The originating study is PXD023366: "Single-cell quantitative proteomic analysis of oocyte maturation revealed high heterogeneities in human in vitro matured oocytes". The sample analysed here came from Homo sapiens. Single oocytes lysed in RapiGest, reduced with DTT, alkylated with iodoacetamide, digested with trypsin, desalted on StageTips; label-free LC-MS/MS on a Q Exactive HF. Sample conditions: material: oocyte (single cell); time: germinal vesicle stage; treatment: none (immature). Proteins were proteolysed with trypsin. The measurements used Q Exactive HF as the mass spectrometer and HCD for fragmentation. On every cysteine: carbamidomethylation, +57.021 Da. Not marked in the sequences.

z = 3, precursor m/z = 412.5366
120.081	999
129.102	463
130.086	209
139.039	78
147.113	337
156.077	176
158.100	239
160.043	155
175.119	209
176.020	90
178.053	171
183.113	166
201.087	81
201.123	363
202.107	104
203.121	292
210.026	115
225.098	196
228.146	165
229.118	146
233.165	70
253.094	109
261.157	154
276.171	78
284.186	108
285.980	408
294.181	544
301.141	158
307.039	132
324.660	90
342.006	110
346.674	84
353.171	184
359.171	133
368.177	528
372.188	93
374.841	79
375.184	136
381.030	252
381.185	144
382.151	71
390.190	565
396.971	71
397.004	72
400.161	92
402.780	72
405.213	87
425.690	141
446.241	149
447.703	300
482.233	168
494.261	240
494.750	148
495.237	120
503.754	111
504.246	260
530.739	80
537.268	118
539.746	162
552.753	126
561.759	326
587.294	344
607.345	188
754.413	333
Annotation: no assignments
Proposed sequence: no peptide assigned
Neutral mass: 1234.588 Da